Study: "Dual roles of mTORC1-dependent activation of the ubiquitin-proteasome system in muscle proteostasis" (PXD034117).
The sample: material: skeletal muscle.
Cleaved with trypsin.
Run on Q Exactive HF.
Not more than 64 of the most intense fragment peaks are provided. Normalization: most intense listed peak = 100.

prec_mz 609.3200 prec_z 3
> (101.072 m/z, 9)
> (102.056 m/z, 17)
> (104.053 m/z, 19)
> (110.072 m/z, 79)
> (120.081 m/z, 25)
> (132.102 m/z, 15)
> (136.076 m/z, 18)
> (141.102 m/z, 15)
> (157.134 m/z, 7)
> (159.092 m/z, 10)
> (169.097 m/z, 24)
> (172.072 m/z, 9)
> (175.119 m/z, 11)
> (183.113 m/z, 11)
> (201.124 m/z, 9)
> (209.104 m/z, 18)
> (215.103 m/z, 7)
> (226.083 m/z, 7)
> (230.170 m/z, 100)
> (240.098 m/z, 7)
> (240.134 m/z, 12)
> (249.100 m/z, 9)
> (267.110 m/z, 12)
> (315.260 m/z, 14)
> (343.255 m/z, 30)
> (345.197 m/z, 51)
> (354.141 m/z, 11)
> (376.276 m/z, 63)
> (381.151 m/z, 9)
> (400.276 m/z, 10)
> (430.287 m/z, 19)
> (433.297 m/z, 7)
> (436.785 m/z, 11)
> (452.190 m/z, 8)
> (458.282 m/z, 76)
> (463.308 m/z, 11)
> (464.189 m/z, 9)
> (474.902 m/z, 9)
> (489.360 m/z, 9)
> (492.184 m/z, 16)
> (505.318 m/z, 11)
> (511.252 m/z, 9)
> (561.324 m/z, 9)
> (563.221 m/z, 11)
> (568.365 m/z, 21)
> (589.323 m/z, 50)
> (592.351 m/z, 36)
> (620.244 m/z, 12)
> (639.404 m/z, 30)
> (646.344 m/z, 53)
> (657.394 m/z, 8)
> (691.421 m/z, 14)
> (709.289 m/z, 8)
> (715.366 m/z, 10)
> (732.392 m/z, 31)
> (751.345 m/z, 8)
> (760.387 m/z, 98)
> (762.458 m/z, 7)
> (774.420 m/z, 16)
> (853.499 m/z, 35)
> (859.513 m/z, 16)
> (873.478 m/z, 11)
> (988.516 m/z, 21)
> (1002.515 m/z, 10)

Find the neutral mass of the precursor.
1824.938 Da. Working: subtract the proton mass 1.00728 from the m/z, then multiply by 3.

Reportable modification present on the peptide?
Yes, the peptide is modified: a TMT 6/10/11-plex tag on the N-terminus.

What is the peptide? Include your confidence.
1. [TMT6plex]-DLMGNIEQNEHAII (99%)

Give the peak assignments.
101.072 Q immonium; 102.056 E immonium; 104.053 M immonium; 110.072 H immonium; 132.102 y1; 230.170 intact tag; 345.197 b1; 381.151 NEH internal; 430.287 a2; 452.190 NEHA internal; 458.282 b2; 561.324 a3; 589.323 b3; 646.344 b4; 732.392 a5; 760.387 b5; 873.478 b6; 1002.515 b7